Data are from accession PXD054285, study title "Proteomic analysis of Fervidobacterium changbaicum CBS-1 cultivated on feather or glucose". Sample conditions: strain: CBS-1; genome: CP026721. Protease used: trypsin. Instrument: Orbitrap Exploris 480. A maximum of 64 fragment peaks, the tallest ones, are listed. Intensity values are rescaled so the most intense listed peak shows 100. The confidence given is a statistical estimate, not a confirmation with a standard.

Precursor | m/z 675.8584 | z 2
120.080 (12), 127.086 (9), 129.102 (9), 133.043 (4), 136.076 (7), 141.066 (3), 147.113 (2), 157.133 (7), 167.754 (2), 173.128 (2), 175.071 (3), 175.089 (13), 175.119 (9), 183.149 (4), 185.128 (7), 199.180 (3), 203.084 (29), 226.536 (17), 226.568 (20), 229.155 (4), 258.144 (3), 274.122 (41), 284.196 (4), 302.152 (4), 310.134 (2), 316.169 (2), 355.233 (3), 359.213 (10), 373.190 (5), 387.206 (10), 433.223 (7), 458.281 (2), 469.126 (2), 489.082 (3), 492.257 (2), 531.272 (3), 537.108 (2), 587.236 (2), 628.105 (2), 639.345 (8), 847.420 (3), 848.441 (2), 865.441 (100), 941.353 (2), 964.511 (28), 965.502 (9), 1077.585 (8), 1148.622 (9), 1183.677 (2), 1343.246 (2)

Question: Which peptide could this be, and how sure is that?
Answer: AMAIVPETTVYR
P(correct): 0.99

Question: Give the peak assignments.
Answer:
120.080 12 unknown
127.086 9 unknown
129.102 9 unknown
133.043 4 unknown
136.076 7 immonium Y
141.066 3 unknown
147.113 2 unknown
157.133 7 AI-CO internal
167.754 2 unknown
173.128 2 unknown
175.071 3 unknown
175.089 13 a(2)
175.119 9 y(1)
183.149 4 unknown
185.128 7 AI internal
199.180 3 unknown
203.084 29 b(2)
226.536 17 unknown
226.568 20 unknown
229.155 4 unknown
258.144 3 unknown
274.122 41 b(3)
284.196 4 AIV internal
302.152 4 unknown
310.134 2 unknown
316.169 2 MAI internal
355.233 3 unknown
359.213 10 a(4)
373.190 5 unknown
387.206 10 b(4)
433.223 7 y(7)++
458.281 2 unknown
469.126 2 unknown
489.082 3 unknown
492.257 2 unknown
531.272 3 unknown
537.108 2 unknown
587.236 2 unknown
628.105 2 unknown
639.345 8 y(5)
847.420 3 y(7)-H2O
848.441 2 unknown
865.441 100 y(7)
941.353 2 unknown
964.511 28 y(8)
965.502 9 unknown
1077.585 8 y(9)
1148.622 9 y(10)
1183.677 2 unknown
1343.246 2 unknown

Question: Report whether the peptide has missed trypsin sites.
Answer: No missed sites.